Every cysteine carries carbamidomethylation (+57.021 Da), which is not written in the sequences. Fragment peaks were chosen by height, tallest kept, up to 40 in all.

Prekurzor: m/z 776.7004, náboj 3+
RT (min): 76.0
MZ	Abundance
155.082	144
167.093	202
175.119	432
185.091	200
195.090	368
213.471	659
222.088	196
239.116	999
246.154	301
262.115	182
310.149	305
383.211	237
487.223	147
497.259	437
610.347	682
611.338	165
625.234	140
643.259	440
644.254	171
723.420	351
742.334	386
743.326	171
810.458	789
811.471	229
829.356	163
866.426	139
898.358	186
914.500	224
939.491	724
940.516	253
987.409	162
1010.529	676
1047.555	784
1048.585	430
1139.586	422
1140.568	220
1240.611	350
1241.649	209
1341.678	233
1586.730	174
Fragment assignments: y(1) (175.12), y(2) (246.15), y(3) (383.21), y(4) (497.26), y(5) (610.35), y(6) (723.42), y(7) (810.46), y(8) (939.49), y(9) (1010.53), y(10) (1139.59), y(11) (1240.61), y(12) (1341.68), b(2) (239.12), b(3) (310.15), b(6) (643.26), b(8) (829.36), b(10) (987.41), b(6)-H2O (625.23), b(9)-H2O (898.36)
Rank 1: THADSMVSSATTEAESILNHAR
Confidence: almost certain, 99%
Molecular formula: C94H154N30O37S; Bonds covered: 16 of 21; Protein: Uncharacterized protein Rv2927c (Rv2927c, P9WL15); Measured neutral mass: 2327.079 Da

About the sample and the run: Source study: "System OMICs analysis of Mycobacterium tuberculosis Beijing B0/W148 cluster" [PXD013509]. The sample was taken from Mycobacterium tuberculosis. Sample details: material: cells; medium: Middlebrook 7H9 with OADC; extract: whole-cell lysate, in-gel trypsin digest. The sample was digested using trypsin. Spectra from Q Exactive.